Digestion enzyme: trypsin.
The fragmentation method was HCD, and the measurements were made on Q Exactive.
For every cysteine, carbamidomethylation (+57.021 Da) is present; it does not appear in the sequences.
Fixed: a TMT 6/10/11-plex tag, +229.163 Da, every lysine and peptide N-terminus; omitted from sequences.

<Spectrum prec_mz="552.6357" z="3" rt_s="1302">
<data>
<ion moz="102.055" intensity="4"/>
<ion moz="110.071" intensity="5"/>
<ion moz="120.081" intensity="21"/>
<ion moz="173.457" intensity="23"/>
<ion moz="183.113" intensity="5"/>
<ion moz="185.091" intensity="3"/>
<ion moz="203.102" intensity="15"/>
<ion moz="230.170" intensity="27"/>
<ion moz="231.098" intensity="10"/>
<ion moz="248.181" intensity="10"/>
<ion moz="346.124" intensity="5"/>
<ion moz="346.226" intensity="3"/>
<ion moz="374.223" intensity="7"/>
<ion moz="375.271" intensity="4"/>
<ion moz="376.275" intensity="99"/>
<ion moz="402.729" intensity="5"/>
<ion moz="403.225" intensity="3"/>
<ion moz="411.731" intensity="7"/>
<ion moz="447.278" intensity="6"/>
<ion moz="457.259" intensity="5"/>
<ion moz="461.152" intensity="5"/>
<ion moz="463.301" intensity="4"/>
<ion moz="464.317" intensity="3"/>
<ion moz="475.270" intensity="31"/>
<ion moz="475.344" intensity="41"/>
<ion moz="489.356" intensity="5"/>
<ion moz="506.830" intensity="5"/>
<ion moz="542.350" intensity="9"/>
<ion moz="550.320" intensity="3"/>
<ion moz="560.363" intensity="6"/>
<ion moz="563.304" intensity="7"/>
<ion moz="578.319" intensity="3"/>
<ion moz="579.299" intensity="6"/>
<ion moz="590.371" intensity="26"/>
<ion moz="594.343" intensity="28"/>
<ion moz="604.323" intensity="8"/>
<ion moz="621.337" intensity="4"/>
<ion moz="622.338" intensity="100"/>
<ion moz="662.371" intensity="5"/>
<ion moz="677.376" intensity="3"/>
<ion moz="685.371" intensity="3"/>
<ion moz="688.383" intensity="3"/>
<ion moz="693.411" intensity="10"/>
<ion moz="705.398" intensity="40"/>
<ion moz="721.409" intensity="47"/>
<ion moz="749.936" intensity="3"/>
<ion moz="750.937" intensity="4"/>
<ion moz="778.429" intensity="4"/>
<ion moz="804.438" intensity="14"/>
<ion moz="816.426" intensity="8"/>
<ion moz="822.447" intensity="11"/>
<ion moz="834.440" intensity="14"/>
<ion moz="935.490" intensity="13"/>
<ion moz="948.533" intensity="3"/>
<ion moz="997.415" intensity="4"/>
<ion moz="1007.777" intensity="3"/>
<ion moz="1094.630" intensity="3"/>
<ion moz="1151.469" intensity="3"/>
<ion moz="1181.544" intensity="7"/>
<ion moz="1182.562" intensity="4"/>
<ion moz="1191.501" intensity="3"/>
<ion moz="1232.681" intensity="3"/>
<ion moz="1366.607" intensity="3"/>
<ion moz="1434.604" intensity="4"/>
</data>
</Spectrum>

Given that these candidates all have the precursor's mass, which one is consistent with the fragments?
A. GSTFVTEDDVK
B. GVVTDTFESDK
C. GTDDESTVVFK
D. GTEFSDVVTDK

A, which is GSTFVTEDDVK. Series b and y, matched ions: 12 for A, 1 for B, 1 for C and 1 for D.

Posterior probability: 99%
Peak labels:
- 376.275: y1
- 475.344: y2
- 590.371: y3
- 705.398: y4
- 834.440: y5
- 935.490: y6
- 374.223: b2
- 475.270: b3
- 622.338: b4
- 721.409: b5
- 822.447: b6
- 1181.544: b9
- 816.426: y5-H2O
- 457.259: b3-H2O
- 604.323: b4-H2O
- 804.438: b6-H2O
- 346.226: a2
- 447.278: a3
- 594.343: a4
- 693.411: a5
- 203.102: internal TE-CO
- 231.098: internal TE
- 346.124: internal TED
- 461.152: internal TEDD
- 102.055: immonium E
- 120.081: immonium F
- 230.170: intact tag